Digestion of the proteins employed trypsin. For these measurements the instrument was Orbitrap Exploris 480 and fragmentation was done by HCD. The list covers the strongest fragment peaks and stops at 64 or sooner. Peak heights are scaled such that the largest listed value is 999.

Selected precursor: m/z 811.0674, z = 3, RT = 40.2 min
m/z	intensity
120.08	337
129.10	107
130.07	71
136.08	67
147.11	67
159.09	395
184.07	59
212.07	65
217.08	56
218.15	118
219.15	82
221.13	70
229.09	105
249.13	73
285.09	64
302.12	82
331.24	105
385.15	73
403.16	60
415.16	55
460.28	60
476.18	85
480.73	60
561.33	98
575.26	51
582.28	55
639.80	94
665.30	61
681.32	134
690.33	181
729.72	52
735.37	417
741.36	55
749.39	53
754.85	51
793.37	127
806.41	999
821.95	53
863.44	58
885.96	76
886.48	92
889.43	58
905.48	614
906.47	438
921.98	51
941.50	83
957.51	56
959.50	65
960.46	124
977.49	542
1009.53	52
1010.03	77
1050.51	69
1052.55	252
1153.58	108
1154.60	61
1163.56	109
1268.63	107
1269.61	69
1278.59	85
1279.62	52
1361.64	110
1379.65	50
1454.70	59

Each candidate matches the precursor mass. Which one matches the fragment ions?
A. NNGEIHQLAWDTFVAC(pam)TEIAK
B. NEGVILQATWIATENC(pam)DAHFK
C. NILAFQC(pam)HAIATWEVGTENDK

It is A, NNGEIHQLAWDTFVAC(pam)TEIAK.

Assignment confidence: secure
Peaks accounted for: y1 147.11 | y2 218.15 | y3 331.24 | y4 460.28 | y5 561.33 | y6 735.37 | y7 806.41 | y8 905.48 | y9 1052.55 | y11 1268.63 | y12 1454.70 | b2 229.09 | b4 415.16 | b6 665.30 | b7 793.37 | b9 977.49 | b10 1163.56 | b10++ 582.28 | b11 1278.59 | b11++ 639.80 | b12 1379.65 | b12++ 690.33 | y1-H2O 129.10 | b2-NH3 212.07 | b8-NH3 889.43 | b9-NH3 960.46 | b9-NH3++ 480.73 | b12-H2O 1361.64 | b12-H2O++ 681.32 | b13-H2O++ 754.85 | internal-DT 217.08 | internal-TF-CO 221.13 | internal-TF 249.13 | internal-WD 302.12 | internal-WDT-H2O 385.15 | internal-WDT 403.16 | internal-AC(pam)TE 476.18 | imm F 120.08 | imm W 159.09